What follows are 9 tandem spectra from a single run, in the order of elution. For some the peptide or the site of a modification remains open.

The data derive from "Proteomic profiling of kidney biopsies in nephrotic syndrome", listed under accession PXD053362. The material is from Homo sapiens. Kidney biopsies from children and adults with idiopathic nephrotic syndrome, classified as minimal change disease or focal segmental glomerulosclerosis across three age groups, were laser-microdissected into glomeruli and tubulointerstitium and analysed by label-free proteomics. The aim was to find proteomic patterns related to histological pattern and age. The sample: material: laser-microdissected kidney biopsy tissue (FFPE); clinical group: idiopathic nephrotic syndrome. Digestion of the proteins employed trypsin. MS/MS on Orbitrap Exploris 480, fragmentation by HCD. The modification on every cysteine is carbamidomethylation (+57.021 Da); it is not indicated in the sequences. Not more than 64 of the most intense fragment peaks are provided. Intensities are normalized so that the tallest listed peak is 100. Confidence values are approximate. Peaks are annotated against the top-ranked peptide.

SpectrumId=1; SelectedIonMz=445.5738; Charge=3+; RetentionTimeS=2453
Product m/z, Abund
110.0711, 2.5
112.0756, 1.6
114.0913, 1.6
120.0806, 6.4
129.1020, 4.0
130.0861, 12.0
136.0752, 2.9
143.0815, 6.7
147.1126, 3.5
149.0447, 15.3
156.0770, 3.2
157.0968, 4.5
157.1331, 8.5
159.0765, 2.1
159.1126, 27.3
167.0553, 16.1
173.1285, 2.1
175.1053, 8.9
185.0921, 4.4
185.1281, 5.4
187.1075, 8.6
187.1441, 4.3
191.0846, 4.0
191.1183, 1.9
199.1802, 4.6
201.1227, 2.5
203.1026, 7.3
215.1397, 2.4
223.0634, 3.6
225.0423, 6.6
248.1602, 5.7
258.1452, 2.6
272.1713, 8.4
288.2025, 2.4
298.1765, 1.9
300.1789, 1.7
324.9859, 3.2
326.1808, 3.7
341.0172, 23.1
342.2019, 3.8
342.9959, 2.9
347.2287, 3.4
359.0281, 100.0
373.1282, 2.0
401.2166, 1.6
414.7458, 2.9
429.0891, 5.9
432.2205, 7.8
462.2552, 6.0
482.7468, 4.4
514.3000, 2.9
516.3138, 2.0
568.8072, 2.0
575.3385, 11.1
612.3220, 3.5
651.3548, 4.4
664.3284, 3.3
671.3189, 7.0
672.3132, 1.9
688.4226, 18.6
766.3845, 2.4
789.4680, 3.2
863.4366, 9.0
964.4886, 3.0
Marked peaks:
m/z 159.1126: a2
m/z 863.4366: y7
m/z 187.1075: b2
m/z 272.1713: y2
m/z 432.2205: y7(2+)
m/z 651.3548: y5
m/z 482.7468: y8(2+)
m/z 326.1808: y5(2+)
m/z 964.4886: y8
m/z 514.3000: y4
m/z 258.1452: b3
m/z 110.0711: immonium H
m/z 766.3845: y6
m/z 401.2166: y3
Putative peptide: SVAITPDHLEPR - confident
Order taken from the database: S1-V2, P11-R12

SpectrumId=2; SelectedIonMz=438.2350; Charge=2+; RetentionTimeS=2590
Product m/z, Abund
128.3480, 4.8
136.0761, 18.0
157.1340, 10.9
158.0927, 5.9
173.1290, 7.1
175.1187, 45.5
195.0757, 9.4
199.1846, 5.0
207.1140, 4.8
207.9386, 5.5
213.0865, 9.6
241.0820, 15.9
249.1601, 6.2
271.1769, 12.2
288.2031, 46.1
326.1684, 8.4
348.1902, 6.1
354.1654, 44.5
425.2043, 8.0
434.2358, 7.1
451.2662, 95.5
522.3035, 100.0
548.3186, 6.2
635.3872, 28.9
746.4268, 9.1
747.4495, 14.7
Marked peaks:
m/z 522.3035: y4
m/z 451.2662: y3
m/z 288.2031: y2
m/z 175.1187: y1
m/z 354.1654: b3
m/z 635.3872: y5
m/z 136.0761: immonium Y
m/z 241.0820: b2
m/z 271.1769: y2-NH3
m/z 213.0865: a2
m/z 746.4268: y6
m/z 326.1684: a3
m/z 425.2043: b4
m/z 434.2358: y3-NH3
m/z 348.1902: internal LAY
m/z 158.0927: y1-NH3
Putative peptide: EE[Dehydrated]LAYLR - possible or E[Dehydrated]ELAYLR - unlikely
Same sequence; the site is what is uncertain.

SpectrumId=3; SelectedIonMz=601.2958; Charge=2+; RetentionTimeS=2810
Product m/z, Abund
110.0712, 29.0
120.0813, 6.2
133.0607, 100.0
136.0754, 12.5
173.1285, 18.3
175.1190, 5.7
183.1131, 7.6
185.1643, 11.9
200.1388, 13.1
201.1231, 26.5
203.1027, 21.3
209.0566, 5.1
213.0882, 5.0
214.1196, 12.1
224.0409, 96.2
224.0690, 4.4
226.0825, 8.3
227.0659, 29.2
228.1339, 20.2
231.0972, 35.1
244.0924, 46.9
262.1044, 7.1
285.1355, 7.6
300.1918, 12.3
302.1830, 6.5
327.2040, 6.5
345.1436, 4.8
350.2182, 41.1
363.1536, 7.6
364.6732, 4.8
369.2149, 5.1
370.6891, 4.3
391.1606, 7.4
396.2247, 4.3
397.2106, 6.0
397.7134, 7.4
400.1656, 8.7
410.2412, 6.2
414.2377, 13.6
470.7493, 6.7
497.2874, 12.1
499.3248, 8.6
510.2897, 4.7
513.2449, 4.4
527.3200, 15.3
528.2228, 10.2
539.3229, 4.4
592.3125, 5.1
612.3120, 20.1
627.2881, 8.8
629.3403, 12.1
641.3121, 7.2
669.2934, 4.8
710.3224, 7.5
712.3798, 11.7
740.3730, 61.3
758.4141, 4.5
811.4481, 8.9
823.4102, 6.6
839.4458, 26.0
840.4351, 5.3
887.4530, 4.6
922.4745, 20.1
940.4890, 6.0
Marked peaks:
m/z 133.0607: y1
m/z 740.3730: b6
m/z 244.0924: y2-H2O
m/z 350.2182: b3
m/z 231.0972: internal TE
m/z 110.0712: immonium H
m/z 201.1231: internal VT
m/z 839.4458: b7
m/z 203.1027: internal TE-CO
m/z 228.1339: internal QV
m/z 922.4745: b8-H2O
m/z 612.3120: b5
m/z 173.1285: internal VT-CO
m/z 200.1388: internal QV-CO
m/z 497.2874: b4
m/z 185.1643: a2
m/z 712.3798: a6
m/z 528.2228: internal HFDQ
m/z 811.4481: a7
m/z 285.1355: internal HF
m/z 183.1131: internal VT-H2O
m/z 363.1536: y3
m/z 391.1606: internal FDQ
m/z 262.1044: y2
m/z 470.7493: b8(2+)
m/z 120.0813: immonium F
m/z 940.4890: b8
m/z 213.0882: internal TE-H2O
m/z 345.1436: y3-H2O
m/z 513.2449: internal LHFD
m/z 370.6891: b6(2+)
Putative peptide: VLHFDQVTEN - confident
Order taken from the database: V1-H3

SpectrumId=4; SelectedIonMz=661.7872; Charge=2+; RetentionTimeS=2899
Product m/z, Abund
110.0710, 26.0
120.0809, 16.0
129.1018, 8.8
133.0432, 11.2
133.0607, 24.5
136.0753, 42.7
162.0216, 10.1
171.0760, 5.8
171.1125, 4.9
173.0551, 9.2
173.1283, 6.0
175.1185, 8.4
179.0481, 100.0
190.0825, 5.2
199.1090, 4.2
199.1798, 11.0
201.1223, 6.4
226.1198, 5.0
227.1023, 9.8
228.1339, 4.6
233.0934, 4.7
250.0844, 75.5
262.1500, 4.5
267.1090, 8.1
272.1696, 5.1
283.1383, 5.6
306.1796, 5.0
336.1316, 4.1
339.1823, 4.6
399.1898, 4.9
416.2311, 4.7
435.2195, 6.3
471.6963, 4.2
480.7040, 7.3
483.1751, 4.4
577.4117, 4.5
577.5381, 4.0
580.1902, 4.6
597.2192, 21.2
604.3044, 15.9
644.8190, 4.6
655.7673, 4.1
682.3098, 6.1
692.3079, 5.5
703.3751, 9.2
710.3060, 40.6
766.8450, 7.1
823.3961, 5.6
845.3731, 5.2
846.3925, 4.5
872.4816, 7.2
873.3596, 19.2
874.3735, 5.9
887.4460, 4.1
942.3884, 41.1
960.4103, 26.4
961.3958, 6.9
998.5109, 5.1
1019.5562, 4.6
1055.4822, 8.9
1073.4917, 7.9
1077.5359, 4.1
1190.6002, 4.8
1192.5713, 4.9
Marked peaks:
m/z 179.0481: y1
m/z 250.0844: y2
m/z 136.0753: immonium Y
m/z 942.3884: b8-H2O
m/z 710.3060: b6
m/z 960.4103: b8
m/z 110.0710: immonium H
m/z 597.2192: b5
m/z 873.3596: b7
m/z 133.0432: immonium C(cam)
m/z 1055.4822: b9-H2O
m/z 267.1090: b2
m/z 1073.4917: b9
m/z 480.7040: b8(2+)
m/z 201.1223: internal SI
m/z 435.2195: internal YSIA
m/z 682.3098: a6
m/z 173.1283: internal SI-CO
m/z 692.3079: b6-H2O
m/z 845.3731: a7
m/z 228.1339: internal NL
m/z 580.1902: b5-NH3
m/z 483.1751: b4
m/z 471.6963: b8-H2O(2+)
m/z 336.1316: b3-H2O
Putative peptide: HESENLYSIAC - confident
Order taken from the database: H1-E2, S3-E4

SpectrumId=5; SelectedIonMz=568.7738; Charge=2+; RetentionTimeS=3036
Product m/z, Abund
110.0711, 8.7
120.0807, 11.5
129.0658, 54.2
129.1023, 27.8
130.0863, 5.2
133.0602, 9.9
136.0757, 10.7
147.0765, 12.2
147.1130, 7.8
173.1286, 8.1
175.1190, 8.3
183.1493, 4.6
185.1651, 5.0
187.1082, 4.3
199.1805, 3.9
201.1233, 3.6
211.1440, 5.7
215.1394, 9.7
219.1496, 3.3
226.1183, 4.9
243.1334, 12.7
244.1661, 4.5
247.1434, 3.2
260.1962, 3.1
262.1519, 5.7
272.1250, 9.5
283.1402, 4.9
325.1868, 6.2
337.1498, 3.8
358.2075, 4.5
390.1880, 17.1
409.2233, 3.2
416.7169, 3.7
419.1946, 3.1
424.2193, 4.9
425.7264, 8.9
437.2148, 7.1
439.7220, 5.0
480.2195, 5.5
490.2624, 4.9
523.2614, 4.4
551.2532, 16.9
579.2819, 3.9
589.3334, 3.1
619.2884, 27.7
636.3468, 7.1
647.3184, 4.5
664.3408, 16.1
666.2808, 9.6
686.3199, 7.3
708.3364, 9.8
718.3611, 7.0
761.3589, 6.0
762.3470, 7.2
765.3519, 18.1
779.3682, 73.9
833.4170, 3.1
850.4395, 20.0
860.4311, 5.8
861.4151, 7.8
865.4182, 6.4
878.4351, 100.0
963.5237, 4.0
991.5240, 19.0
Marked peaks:
m/z 619.2884: y5
m/z 120.0807: immonium F
m/z 272.1250: b3
m/z 175.1190: y1
m/z 718.3611: y6
m/z 865.4182: y7
m/z 262.1519: y2
m/z 419.1946: b4
Putative peptide: GDVFVPMESR - likely

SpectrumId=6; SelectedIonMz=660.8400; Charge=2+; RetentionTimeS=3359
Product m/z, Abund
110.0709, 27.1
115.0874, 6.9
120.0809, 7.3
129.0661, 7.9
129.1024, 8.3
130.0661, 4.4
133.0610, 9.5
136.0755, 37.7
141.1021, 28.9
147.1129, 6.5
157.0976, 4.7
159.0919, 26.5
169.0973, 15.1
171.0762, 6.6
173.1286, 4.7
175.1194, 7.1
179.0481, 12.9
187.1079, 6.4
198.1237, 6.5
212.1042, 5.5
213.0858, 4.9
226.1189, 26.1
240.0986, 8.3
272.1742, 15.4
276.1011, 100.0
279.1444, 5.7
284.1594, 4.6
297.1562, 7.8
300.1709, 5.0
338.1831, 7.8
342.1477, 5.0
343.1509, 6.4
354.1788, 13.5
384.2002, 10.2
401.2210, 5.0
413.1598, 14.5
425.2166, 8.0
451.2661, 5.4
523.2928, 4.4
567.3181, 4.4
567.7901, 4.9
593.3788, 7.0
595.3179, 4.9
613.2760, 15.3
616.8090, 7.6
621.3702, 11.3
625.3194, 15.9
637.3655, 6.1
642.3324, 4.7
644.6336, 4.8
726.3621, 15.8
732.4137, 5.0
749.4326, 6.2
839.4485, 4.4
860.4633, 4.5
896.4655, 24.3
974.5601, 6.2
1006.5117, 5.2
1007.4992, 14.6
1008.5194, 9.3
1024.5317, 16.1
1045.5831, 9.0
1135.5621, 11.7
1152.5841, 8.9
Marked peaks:
m/z 276.1011: y2
m/z 141.1021: a2
m/z 110.0709: immonium H
m/z 226.1189: internal PQ
m/z 896.4655: y8
m/z 1024.5317: y9
m/z 625.3194: y11(2+)
m/z 726.3621: y6
m/z 613.2760: y5
m/z 169.0973: b2
m/z 1007.4992: y9-NH3
m/z 413.1598: y3
m/z 354.1788: internal PQQ
m/z 179.0481: y1
m/z 1135.5621: y10-NH3
m/z 1045.5831: b10
m/z 1152.5841: y10
m/z 425.2166: b4
m/z 338.1831: internal SLH
m/z 297.1562: b3
m/z 616.8090: y11-NH3(2+)
m/z 198.1237: internal PQ-CO
m/z 637.3655: internal PQQGLL
m/z 279.1444: b3-H2O
m/z 451.2661: internal LSLH
m/z 1006.5117: y9-H2O
m/z 595.3179: b6
m/z 567.7901: y10-H2O(2+)
m/z 523.2928: b10(2+)
m/z 839.4485: y7
Putative peptide: APQQGLLSLHPC - confident
Order taken from the database: S8-L9

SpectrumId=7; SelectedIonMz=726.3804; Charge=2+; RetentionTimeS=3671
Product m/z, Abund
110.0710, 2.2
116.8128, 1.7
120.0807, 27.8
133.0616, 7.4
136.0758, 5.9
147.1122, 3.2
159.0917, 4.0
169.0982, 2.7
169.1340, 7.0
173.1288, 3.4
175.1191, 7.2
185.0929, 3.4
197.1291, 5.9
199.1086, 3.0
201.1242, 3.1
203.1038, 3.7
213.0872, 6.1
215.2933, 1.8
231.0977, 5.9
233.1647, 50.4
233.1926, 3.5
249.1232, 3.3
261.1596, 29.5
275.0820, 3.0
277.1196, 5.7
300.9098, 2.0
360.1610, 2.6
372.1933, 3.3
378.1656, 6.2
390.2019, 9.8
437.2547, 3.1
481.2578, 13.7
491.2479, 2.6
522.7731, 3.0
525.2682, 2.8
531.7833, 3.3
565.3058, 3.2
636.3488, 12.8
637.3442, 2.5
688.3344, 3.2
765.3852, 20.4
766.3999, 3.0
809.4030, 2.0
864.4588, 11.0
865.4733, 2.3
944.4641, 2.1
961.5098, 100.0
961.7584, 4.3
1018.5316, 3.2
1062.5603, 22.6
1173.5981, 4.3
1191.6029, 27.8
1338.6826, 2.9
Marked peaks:
m/z 961.5098: y8
m/z 233.1647: a2
m/z 261.1596: b2
m/z 120.0807: immonium F
m/z 1191.6029: y10
m/z 1062.5603: y9
m/z 765.3852: y6
m/z 481.2578: y8(2+)
m/z 636.3488: y5
m/z 864.4588: y7
m/z 390.2019: b3
m/z 175.1191: y1
m/z 169.1340: internal PV-CO
m/z 378.1656: internal FET
m/z 213.0872: internal ET-H2O
m/z 136.0758: immonium Y
m/z 197.1291: internal PV
m/z 231.0977: internal ET
m/z 277.1196: internal FE
m/z 1173.5981: y10-H2O
m/z 203.1038: internal ET-CO
m/z 531.7833: y9(2+)
m/z 249.1232: internal FE-CO
m/z 372.1933: b3-H2O
m/z 688.3344: internal PVEAQY
m/z 565.3058: y4
m/z 437.2547: y3
m/z 522.7731: y9-H2O(2+)
m/z 199.1086: internal TP
m/z 1338.6826: y11
m/z 525.2682: internal PVEAQ
m/z 491.2479: b4
Putative peptide: LFETPVEAQYVR - confident
Order taken from the database: Y10-V11

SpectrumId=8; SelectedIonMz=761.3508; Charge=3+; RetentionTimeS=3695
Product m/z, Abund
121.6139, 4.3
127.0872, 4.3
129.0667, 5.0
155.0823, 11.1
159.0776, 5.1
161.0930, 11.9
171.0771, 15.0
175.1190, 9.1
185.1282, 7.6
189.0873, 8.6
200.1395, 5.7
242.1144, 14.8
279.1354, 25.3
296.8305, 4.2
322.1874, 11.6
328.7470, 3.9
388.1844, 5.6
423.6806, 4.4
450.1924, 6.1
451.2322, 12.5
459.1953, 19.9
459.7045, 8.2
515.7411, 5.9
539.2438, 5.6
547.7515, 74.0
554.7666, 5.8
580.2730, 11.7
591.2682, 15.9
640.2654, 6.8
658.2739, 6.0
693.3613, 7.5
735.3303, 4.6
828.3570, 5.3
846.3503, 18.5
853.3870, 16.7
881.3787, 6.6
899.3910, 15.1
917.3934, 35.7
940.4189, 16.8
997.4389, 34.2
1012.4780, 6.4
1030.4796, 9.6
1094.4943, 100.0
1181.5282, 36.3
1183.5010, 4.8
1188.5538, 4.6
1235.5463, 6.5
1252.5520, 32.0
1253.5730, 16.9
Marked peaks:
m/z 1094.4943: y9
m/z 547.7515: y9(2+)
m/z 1181.5282: y10
m/z 1252.5520: y11
m/z 591.2682: y10(2+)
m/z 322.1874: y2
m/z 1030.4796: b9
m/z 175.1190: y1
m/z 1235.5463: y11-NH3
m/z 1012.4780: b9-H2O
m/z 515.7411: b9(2+)
m/z 159.0776: internal AS
m/z 1188.5538: b11
m/z 735.3303: b14(2+)
Putative peptide: QYSSHVSLQASSGHM[Oxidation]WGTFR - possible

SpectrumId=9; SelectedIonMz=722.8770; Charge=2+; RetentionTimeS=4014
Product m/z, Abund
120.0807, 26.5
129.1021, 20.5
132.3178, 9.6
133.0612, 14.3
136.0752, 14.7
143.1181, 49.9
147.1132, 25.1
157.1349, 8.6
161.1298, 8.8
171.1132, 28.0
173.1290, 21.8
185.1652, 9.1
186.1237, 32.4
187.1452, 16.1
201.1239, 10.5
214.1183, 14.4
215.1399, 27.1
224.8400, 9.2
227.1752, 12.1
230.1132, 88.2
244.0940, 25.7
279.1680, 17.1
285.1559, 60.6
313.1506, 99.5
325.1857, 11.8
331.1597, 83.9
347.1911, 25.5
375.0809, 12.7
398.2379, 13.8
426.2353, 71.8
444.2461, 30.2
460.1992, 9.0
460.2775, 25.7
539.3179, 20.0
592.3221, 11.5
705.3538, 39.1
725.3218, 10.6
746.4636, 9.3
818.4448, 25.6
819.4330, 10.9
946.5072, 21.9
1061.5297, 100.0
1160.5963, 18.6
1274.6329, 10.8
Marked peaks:
m/z 1061.5297: y9
m/z 285.1559: b3
m/z 143.1181: a2
m/z 705.3538: y6
m/z 171.1132: b2
m/z 460.2775: y4
m/z 818.4448: y7
m/z 347.1911: y3
m/z 147.1132: y1
m/z 946.5072: y8
m/z 129.1021: y1-H2O
m/z 1160.5963: y10
m/z 1274.6329: y11
Putative peptide: GLNVDQLNMLGE[Methyl]K - likely or GLNVDQLNMLGEK[Methyl] - unlikely
Same sequence; the site is what is uncertain.